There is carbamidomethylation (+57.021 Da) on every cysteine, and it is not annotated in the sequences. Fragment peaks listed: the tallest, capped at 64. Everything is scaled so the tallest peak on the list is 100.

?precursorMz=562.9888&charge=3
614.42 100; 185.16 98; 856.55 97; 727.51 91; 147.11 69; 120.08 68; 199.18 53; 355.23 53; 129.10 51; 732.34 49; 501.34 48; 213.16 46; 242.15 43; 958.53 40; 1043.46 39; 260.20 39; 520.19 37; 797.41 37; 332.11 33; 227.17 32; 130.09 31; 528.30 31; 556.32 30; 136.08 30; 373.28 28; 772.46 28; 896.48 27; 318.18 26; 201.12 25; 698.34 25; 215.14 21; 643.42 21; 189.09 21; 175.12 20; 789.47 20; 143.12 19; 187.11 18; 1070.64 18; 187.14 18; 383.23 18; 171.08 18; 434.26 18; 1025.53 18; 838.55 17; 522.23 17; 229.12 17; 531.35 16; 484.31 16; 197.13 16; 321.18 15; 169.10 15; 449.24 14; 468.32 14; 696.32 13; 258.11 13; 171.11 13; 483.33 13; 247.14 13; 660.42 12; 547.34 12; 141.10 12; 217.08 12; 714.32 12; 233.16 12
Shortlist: {"LVSTSEDVEILQIIK": "99%"}
Modified residues: none
Error: -0.3 ppm
Bonds covered: 10 of 14
Precursor neutral mass: 1685.945 Da
Peak assignments: y5 = 614.42 | a2 = 185.16 | y7 = 856.55 | y6 = 727.51 | y1 = 147.11 | int(IL-CO) = 199.18 | int(ILQ) = 355.23 | y1-H2O = 129.10 | b7 = 732.34 | y4 = 501.34 | b2 = 213.16 | int(LQ) = 242.15 | y2 = 260.20 | int(SED) = 332.11 | int(IL) = 227.17 | y1-NH3 = 130.09 | y3 = 373.28 | int(VE-CO) = 201.12 | int(ST) = 189.09 | int(VS) = 187.11 | y9 = 1070.64 | y3++ = 187.14 | b4-H2O = 383.23 | int(ST-H2O) = 171.08 | int(VE) = 229.12 | y4-NH3 = 484.31 | int(VS-H2O) = 169.10 | int(ILQI) = 468.32 | y4-H2O = 483.33 | int(SE) = 217.08 | b7-H2O = 714.32

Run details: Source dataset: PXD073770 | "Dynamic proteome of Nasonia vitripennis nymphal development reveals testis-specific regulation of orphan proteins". The analysed material came from Nasonia vitripennis. Enzymatic digestion was performed using trypsin. Instrument = Q Exactive HF.